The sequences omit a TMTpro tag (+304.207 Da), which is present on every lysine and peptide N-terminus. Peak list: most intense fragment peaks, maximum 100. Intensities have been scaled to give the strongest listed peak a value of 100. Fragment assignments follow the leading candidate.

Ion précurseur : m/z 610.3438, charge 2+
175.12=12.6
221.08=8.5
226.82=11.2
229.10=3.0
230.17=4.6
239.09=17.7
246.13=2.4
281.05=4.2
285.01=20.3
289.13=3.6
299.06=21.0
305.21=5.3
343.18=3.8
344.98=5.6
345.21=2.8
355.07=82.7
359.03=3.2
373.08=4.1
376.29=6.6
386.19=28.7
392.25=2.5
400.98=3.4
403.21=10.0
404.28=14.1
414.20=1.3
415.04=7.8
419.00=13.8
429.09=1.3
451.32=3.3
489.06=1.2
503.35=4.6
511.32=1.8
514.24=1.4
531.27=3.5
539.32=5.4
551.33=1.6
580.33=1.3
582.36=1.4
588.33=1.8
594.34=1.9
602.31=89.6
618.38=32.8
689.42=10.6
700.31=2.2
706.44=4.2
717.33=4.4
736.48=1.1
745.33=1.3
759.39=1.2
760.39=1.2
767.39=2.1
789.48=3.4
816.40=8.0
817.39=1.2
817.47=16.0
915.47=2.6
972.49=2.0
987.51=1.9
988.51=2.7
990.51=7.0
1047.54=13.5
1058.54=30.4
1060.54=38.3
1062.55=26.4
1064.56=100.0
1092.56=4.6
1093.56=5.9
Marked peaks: 175.12 -> y(1) | 403.21 -> y(3) | 531.27 -> y(4) | 602.31 -> y(5) | 717.33 -> y(6) | 816.40 -> y(7) | 404.28 -> b(1) | 503.35 -> b(2) | 618.38 -> b(3) | 689.42 -> b(4) | 817.47 -> b(5) | 289.13 -> y(2)-NH3 | 386.19 -> y(3)-NH3 | 514.24 -> y(4)-NH3 | 700.31 -> y(6)-NH3 | 376.29 -> a(1) | 789.48 -> a(5) | 414.20 -> internal VDAQ | 305.21 -> cleaved tag
Top candidate: VVDAQPMR (99%)
PTMs: only the fixed ones | Calculated mass: 1218.6715 Da | Matched intensity: 34% | Backbone bonds with an ion: 6 of 7 | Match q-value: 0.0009 | Precursor neutral mass: 1218.673 Da | Residues whose order the peaks leave open: P6-M7

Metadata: Digestion of the proteins employed trypsin. Mass spectrometer: Orbitrap Fusion Lumos.